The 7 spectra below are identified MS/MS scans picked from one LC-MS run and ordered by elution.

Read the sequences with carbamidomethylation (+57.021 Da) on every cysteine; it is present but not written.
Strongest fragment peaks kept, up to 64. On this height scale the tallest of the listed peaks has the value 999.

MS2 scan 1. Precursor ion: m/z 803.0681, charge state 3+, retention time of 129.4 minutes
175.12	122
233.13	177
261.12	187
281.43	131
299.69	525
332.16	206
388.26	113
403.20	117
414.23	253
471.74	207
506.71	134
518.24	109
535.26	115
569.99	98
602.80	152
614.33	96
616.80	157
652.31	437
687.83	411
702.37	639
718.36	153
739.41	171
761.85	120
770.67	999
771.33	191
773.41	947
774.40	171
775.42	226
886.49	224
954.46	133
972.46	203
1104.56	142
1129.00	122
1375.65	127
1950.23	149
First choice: VKADRDEASPYAAM[Oxidation]LAAQDVAAK - very likely, 90%
Formula: C102H167N29O36S
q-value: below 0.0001
Annotated peaks: 388.26 is y4; 702.37 is y7; 773.41 is y8; 886.49 is y9; 1104.56 is y11; 718.36 is y14++; 414.23 is b4; 972.46 is b9; 535.26 is b10++; 616.80 is b11++; 652.31 is b12++; 687.83 is b13++; 954.46 is b9-H2O; 233.13 is internal-M[Oxidation]L-CO; 261.12 is internal-M[Oxidation]L; 332.16 is internal-PYA; 403.20 is internal-PYAA

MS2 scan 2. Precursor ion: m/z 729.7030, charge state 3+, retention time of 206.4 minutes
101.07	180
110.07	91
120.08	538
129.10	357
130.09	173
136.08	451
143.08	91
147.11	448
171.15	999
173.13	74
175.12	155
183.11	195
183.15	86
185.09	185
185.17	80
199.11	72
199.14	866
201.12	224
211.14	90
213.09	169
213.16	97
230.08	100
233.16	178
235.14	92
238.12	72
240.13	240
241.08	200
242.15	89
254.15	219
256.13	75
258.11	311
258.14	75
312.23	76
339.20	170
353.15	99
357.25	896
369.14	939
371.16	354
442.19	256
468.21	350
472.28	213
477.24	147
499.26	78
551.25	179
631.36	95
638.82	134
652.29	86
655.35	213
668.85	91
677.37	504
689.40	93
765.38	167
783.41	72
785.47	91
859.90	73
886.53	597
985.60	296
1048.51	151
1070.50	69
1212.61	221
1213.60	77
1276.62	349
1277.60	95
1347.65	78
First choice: VVISAPSADAPMFVM[Oxidation]GVNHTK - very likely, 85%
Formula: C96H155N25O29S2
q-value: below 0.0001
Annotated peaks: 147.11 is y1; 499.26 is y4; 655.35 is y6; 1048.51 is y9; 1276.62 is y11; 638.82 is y11++; 1347.65 is y12; 199.14 is b2; 312.23 is b3; 129.10 is y1-H2O; 130.09 is y1-NH3; 1212.61 is y11-CH4SO; 171.15 is a2; 238.12 is internal-SAP-H2O; 256.13 is internal-SAP; 258.11 is internal-ADA; 371.16 is internal-PSAD; 442.19 is internal-PSADA; 110.07 is Imm-H; 120.08 is Imm-F

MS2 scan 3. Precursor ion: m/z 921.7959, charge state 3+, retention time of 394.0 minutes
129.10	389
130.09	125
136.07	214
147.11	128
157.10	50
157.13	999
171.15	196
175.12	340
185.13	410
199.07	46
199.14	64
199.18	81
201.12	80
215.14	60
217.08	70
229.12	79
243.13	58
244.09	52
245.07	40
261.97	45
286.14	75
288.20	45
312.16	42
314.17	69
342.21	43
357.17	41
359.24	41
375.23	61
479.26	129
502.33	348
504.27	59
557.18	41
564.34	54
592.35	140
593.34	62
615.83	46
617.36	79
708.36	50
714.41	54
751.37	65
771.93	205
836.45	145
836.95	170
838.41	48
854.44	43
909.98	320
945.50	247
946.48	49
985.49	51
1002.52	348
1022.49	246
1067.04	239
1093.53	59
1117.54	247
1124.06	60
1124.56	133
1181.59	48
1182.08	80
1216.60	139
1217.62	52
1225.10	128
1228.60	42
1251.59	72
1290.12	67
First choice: VVLDGVECQIDILDTAGQEDYAAIR - very likely, 90%
Formula: C118H191N31O43S
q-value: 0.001
Annotated peaks: 175.12 is y1; 288.20 is y2; 359.24 is y3; 593.34 is y5; 708.36 is y6; 1022.49 is y9; 1093.53 is y10; 946.48 is y17++; 199.14 is b2; 1228.60 is b11; 171.15 is a2; 136.07 is Imm-Y

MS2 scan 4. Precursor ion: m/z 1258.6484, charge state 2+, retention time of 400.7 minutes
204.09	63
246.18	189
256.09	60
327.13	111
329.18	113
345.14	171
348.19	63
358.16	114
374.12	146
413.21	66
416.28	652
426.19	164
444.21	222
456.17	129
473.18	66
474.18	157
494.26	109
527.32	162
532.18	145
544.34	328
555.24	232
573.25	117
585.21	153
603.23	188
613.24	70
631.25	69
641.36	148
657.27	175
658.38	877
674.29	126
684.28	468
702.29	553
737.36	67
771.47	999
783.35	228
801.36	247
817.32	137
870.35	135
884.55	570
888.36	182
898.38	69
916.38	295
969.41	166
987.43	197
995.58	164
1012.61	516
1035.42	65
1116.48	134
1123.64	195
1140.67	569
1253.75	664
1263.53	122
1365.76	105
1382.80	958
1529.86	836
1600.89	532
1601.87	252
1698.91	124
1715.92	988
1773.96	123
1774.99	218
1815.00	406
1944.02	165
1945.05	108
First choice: VAGTDEEVDAFELQQILNQGLVK - near certain, 99%
Formula: C110H178N28O39
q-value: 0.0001
Annotated peaks: 246.18 is y2; 416.28 is y4; 544.34 is y5; 658.38 is y6; 771.47 is y7; 884.55 is y8; 1012.61 is y9; 1140.67 is y10; 1253.75 is y11; 1382.80 is y12; 1529.86 is y13; 1600.89 is y14; 1715.92 is y15; 1815.00 is y16; 329.18 is b4; 444.21 is b5; 573.25 is b6; 702.29 is b7; 801.36 is b8; 916.38 is b9; 987.43 is b10; 1263.53 is b12; 527.32 is y5-NH3; 641.36 is y6-NH3; 995.58 is y9-NH3; 1123.64 is y10-NH3; 1365.76 is y12-NH3; 1698.91 is y15-NH3; 426.19 is b5-H2O; 555.24 is b6-H2O; 684.28 is b7-H2O; 783.35 is b8-H2O; 898.38 is b9-H2O; 969.41 is b10-H2O; 1116.48 is b11-H2O; 674.29 is a7; 345.14 is internal-AGTD; 358.16 is internal-EEV; 374.12 is internal-DEE; 413.21 is internal-LNQG; 473.18 is internal-DEEV

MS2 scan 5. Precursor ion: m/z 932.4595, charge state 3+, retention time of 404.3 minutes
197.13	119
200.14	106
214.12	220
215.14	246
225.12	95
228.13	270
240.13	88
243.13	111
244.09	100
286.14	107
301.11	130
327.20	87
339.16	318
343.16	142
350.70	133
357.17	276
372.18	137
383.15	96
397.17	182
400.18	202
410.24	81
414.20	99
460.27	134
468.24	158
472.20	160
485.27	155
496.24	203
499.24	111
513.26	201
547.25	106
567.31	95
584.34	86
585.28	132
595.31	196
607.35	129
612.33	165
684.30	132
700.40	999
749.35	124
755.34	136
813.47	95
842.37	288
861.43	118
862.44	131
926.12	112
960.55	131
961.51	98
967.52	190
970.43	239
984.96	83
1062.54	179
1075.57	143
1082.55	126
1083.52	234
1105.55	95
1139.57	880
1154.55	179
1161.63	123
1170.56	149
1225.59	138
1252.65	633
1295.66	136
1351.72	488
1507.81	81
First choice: ELNVDSSGYHVEGIGYDFIPTVIDR - very likely, 90%
Formula: C125H187N31O42
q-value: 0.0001
Annotated peaks: 700.40 is y6; 350.70 is y6++; 813.47 is y7; 960.55 is y8; 1075.57 is y9; 1295.66 is y11; 1170.56 is y21++; 243.13 is b2; 357.17 is b3; 485.27 is y4-NH3; 225.12 is b2-H2O; 339.16 is b3-H2O; 215.14 is a2; 286.14 is internal-VEG; 327.20 is internal-LNV
Another precursor seems to contribute: LNEGVVIGDGGFVFALEK, 2+, precursor 932.50. Ions: 228.13 is b2; 414.20 is b4; 460.27 is y4; 513.26 is b5; 612.33 is b6; 967.52 is y9; 1082.55 is y10; 1139.57 is y11; 1252.65 is y12; 1351.72 is y13; 1507.81 is y15

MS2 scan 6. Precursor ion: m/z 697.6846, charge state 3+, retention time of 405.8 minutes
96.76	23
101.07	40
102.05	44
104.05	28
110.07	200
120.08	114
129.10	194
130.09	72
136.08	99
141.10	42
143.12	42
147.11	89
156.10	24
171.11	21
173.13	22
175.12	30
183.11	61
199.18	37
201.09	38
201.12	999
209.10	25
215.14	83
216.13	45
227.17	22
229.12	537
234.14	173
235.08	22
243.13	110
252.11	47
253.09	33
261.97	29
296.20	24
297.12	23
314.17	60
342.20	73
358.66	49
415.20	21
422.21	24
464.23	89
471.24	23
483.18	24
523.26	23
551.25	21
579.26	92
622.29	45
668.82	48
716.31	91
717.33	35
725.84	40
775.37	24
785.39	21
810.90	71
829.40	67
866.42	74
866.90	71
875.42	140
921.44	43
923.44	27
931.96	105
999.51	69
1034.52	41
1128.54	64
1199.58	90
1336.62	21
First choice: DLIEAVNHAEGILHDTESK - near certain, 99%
Formula: C89H143N25O33
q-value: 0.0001
Annotated peaks: 147.11 is y1; 234.14 is y2; 464.23 is y4; 579.26 is y5; 716.31 is y6; 358.66 is y6++; 829.40 is y7; 415.20 is y7++; 999.51 is y9; 1128.54 is y10; 1199.58 is y11; 668.82 is y12++; 725.84 is y13++; 775.37 is y14++; 810.90 is y15++; 875.42 is y16++; 931.96 is y17++; 229.12 is b2; 342.20 is b3; 471.24 is b4; 129.10 is y1-H2O; 130.09 is y1-NH3; 216.13 is y2-H2O; 717.33 is y13-NH3++; 866.42 is y16-H2O++; 866.90 is y16-NH3++; 923.44 is y17-NH3++; 201.12 is a2; 143.12 is internal-AV-CO; 171.11 is internal-AV; 199.18 is internal-LI-CO; 201.09 is internal-EA; 209.10 is internal-HA; 215.14 is internal-IE-CO; 227.17 is internal-LI; 243.13 is internal-IE; 252.11 is internal-NH; 253.09 is internal-HD; 314.17 is internal-IEA; 422.21 is internal-AVNH; 483.18 is internal-HDTE; 102.05 is Imm-E; 110.07 is Imm-H

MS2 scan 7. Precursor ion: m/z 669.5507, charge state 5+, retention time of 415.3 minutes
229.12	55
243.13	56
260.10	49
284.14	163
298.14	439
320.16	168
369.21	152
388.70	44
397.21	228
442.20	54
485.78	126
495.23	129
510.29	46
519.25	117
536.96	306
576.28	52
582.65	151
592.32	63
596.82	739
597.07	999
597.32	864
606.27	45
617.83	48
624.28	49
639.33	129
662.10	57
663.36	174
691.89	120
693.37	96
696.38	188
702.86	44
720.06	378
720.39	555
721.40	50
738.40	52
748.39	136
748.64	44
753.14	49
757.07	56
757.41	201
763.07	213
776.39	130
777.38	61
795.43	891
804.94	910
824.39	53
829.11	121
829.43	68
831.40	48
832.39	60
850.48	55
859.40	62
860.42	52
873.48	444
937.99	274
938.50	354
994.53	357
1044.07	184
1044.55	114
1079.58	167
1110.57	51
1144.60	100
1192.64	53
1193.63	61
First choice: GYVQAGPWTPEAVIEHPEAVLELHREFLR - near certain, 99%
Formula: C154H231N41O43
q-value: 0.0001
Annotated peaks: 485.78 is y7++; 691.89 is y11++; 804.94 is y13++; 536.96 is y13+++; 873.48 is y14++; 582.65 is y14+++; 937.99 is y15++; 994.53 is y16++; 663.36 is y16+++; 1044.07 is y17++; 696.38 is y17+++; 1079.58 is y18++; 720.06 is y18+++; 763.07 is y19+++; 1192.64 is y20++; 795.43 is y20+++; 829.11 is y21+++; 320.16 is b3; 519.25 is b5; 576.28 is b6; 859.40 is b8; 243.13 is internal-IE; 284.14 is internal-PW; 298.14 is internal-PEA; 397.21 is internal-PEAV; 442.20 is internal-GPWT; 510.29 is internal-PEAVI; 639.33 is internal-PEAVIE; 720.39 is y18+++ isotope; 938.50 is y15++ isotope

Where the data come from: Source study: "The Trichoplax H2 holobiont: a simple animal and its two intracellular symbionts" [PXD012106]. The specimen is from Trichoplax sp. H2. Sample details: material: whole animals. Digested with trypsin. The mass spectrometer used was Q Exactive, with HCD as the fragmentation method.